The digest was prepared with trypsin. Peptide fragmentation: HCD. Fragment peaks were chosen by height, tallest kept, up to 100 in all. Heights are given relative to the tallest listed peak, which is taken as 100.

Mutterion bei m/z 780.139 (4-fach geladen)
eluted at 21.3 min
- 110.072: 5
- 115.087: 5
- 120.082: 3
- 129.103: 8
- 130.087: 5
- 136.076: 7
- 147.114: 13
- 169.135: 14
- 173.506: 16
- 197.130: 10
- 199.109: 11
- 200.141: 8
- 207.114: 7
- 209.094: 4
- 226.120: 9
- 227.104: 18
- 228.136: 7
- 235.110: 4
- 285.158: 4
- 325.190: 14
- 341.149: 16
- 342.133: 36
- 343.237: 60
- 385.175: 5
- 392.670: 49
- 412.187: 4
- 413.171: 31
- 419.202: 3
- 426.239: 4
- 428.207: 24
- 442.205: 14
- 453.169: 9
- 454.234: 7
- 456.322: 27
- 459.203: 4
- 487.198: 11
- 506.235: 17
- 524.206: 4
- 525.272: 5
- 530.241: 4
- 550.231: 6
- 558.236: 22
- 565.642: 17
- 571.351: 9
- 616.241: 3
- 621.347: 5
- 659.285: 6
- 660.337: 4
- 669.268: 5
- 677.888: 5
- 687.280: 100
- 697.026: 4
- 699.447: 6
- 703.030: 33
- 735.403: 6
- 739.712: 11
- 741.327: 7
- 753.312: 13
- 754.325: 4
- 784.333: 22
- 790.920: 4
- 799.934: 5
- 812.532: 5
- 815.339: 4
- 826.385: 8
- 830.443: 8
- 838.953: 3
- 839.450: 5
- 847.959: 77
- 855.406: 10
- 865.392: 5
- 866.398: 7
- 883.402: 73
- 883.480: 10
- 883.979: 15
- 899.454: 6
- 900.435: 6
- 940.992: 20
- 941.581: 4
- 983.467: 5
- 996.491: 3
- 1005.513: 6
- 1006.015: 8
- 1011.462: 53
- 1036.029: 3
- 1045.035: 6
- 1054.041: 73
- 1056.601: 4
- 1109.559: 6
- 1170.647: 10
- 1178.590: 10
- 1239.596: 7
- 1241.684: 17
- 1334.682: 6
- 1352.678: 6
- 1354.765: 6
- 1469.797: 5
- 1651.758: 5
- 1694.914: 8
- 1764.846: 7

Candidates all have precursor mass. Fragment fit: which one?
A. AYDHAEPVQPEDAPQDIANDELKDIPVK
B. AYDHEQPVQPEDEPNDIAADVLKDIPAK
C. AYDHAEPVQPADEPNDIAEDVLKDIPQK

It is A, AYDHAEPVQPEDAPQDIANDELKDIPVK. A count of matched b and y ions gives 33 for A, 4 for B and 17 for C.

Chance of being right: 99%
Fragment assignments: {"y1": 147.114, "y3": 343.237, "y4": 456.322, "y5": 571.351, "y6": 699.447, "y7": 812.532, "y8": 941.581, "y9": 1056.601, "y10": 1170.647, "y11": 1241.684, "y11++": 621.347, "y12": 1354.765, "y12++": 677.888, "y13": 1469.797, "y13++": 735.403, "y15": 1694.914, "y15++": 847.959, "y15+++": 565.642, "y16++": 883.480, "y17++": 940.992, "y18++": 1005.513, "y19++": 1054.041, "y19+++": 703.030, "b2": 235.110, "b4": 487.198, "b5": 558.236, "b6": 687.280, "b7": 784.333, "b7++": 392.670, "b8": 883.402, "b8++": 442.205, "b9": 1011.462, "b9++": 506.235, "y1-H2O": 129.103, "y1-NH3": 130.087, "y14-NH3++": 790.920, "y15-H2O++": 838.953, "y15-NH3++": 839.450, "y19-H2O++": 1045.035, "y20-NH3++": 1109.559, "b6-H2O": 669.268, "b8-H2O": 865.392, "a2": 207.114, "a4": 459.203, "a5": 530.241, "a6": 659.285, "a8": 855.406, "a9": 983.467, "PV-CO internal": 169.135, "PV internal": 197.130, "EP-CO internal": 199.109, "VQ-CO internal": 200.141, "EP-H2O internal": 209.094, "QP internal": 226.120, "EP internal": 227.104, "VQ internal": 228.136, "PVQ internal": 325.190, "PQD internal": 341.149, "PED internal": 342.133, "DAPQ internal": 412.187, "PEDA internal": 413.171, "EPVQ internal": 454.234, "PQDIA internal": 525.272, "imm. H": 110.072, "imm. Y": 136.076, "y16++ isotope": 883.979, "y18++ isotope": 1006.015}